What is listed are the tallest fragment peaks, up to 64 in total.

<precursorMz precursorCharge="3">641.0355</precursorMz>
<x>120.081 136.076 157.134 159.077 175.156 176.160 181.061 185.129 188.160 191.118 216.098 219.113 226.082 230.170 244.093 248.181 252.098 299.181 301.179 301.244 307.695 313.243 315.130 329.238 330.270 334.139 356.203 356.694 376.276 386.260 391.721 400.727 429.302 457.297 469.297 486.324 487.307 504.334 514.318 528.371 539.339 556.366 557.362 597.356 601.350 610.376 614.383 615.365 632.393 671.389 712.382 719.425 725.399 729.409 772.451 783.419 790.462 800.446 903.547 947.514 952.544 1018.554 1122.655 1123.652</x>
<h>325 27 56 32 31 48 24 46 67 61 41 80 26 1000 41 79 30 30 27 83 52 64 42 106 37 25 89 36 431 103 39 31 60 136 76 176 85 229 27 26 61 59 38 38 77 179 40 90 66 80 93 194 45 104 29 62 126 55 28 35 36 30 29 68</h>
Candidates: {"QK[TMT6plex]QDAFALASQQK[TMT6plex]": 0.99}
Elemental formula: C79[13C]8H143N21[15N]2O25 | Theoretical neutral mass: 1920.0835 Da | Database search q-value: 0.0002 | Species: Mus musculus | Observed mass: 1920.085 Da | Stretches of unproven order: Q1-K2
Fragment assignments: 230.170: intact tag; 376.276: y(1); 120.081: F immonium; 504.334: y(2); 719.425: y(4); 486.324: b(2); 790.462: y(5); 729.409: b(4); 712.382: b(4)-NH3; 615.365: y(3)-NH3; 356.203: b(4)-H2O^2; 487.307: y(2)-NH3; 219.113: int AF; 601.350: int K[TMT6plex]QD; 469.297: b(2)-NH3; 632.393: y(3); 783.419: b(5)-NH3; 191.118: int AF-CO; 157.134: int AL-CO; 800.446: b(5); 307.695: b(3)^2; 185.129: int AL; 315.130: int QDA; 244.093: int QD; 216.098: int SQ; 614.383: b(3); 391.721: b(5)-H2O^2; 597.356: b(3)-NH3; 356.694: b(4)-NH3^2; 947.514: b(6); 159.077: int AS; 400.727: b(5)^2; 1018.554: b(7); 299.181: b(3)-NH3^2; 772.451: y(5)-H2O; 903.547: y(6); 334.139: int DAF

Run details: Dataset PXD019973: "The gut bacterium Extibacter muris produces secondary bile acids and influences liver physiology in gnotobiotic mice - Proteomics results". Species of origin: Mus musculus. Sample conditions: material: liver. Protease: trypsin. Acquisition was done on Q Exactive HF.